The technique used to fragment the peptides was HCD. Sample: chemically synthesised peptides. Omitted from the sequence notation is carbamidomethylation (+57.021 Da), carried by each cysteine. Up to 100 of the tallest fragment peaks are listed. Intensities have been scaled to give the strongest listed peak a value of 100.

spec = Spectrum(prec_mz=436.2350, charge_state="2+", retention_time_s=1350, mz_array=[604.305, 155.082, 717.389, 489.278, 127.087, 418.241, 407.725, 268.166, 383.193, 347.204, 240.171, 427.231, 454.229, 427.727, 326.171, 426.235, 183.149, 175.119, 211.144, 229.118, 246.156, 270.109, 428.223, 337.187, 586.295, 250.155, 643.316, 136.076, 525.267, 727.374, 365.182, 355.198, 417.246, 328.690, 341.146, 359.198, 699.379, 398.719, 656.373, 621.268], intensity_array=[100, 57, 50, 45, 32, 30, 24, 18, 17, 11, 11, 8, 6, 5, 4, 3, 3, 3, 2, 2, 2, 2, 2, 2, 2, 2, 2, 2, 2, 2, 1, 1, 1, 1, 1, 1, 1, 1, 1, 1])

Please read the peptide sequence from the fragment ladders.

The precursor has m/z 436.2350 and charge 2+, which gives a neutral mass of 870.455 Da.

Here is the y series, read from the C-terminus and starting from water plus a proton (19.018):
y1 175.119: +156.101 = R
y2 246.156: +71.037 = A
y3 347.204: +101.048 = T
y4 418.241: +71.037 = A
y5 489.278: +71.037 = A
y6 604.305: +115.027 = D
y7 717.389: +113.084 = L/I
Step from the final y ion to the whole peptide (MH+): 154.07 = possibly G + P (order not shown)

We read the b series from the N-terminus, starting from a proton (1.007):
b2 155.082: +154.075 = possibly G + P (order not shown)
b3 268.166: +113.084 = L/I
b4 383.193: +115.027 = D
b5 454.229: +71.036 = A
b6 525.267: +71.038 = A
Delta mass, final b ion to full peptide (MH+ minus water): 328.19 = a stretch that the mass alone does not identify

What the steps support is {154.075}LDAATAR; they leave the rest open. Any L could be I.

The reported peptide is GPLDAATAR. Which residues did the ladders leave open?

GP accounts for the 154.075 gap (calc. 154.074).
The peptide's calculated mass is 870.456 Da.

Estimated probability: 99%
Peaks accounted for:
| m/z | ion |
|---|---|
| 175.119 | y1 |
| 246.156 | y2 |
| 347.204 | y3 |
| 418.241 | y4 |
| 489.278 | y5 |
| 604.305 | y6 |
| 717.389 | y7 |
| 359.198 | y7++ |
| 407.725 | y8++ |
| 155.082 | b2 |
| 268.166 | b3 |
| 383.193 | b4 |
| 454.229 | b5 |
| 525.267 | b6 |
| 586.295 | y6-H2O |
| 699.379 | y7-H2O |
| 398.719 | y8-H2O++ |
| 250.155 | b3-H2O |
| 365.182 | b4-H2O |
| 127.087 | a2 |
| 240.171 | a3 |
| 355.198 | a4 |
| 426.235 | a5 |
| 427.231 | parent-H2O++ |
| 183.149 | internal PL-CO |
| 211.144 | internal PL |
| 229.118 | internal LD |
| 326.171 | internal PLD |